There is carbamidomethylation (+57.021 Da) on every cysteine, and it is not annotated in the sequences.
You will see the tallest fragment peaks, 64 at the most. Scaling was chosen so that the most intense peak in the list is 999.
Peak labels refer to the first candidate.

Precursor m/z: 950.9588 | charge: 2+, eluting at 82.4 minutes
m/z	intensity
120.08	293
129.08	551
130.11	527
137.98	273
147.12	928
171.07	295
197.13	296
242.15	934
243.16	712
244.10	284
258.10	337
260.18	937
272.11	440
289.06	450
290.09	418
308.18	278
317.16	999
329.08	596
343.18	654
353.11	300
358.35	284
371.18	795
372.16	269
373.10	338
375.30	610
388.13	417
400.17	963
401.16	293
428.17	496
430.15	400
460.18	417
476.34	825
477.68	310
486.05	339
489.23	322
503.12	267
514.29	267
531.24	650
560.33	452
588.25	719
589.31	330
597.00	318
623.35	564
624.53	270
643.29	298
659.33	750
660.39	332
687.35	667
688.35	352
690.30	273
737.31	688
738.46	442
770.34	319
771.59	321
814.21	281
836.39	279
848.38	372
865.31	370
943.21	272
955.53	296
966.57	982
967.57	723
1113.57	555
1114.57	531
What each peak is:
ion	m/z
y1	147.12
y2	260.18
y3	375.30
y4	476.34
y5	623.35
y6	737.31
y7	865.31
y8	966.57
y9	1113.57
b2	129.08
b3	242.15
b4	371.18
b5	531.24
b6	588.25
b7	687.35
b8-H2O	770.34
a5	503.12
imm. F	120.08
b4 13C	372.16
b6 13C	589.31
y5 13C	624.53
b7 13C	688.35
y8 13C	967.57
Proposed peptide: AGLECGVTFTQNFTDIK (prob. 0.99)
Modifications: only the fixed ones; Elemental formula: C83H129N21O28S; Calculated mass: 1899.9037 Da; Explained intensity: 45%; Cleavages seen: 15 of 16; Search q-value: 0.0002; Precursor neutral mass: 1899.903 Da; Order not shown by the fragments: A1-G2

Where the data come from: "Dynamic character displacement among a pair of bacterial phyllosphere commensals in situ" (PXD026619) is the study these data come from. Species listed for the study: Rhizobium sp. Leaf68 and Sphingomonas sp. Leaf257. Protease for the digest: trypsin. Instrument: Orbitrap Fusion, HCD. Fragments were measured at unit resolution, so match them within 0.5 m/z.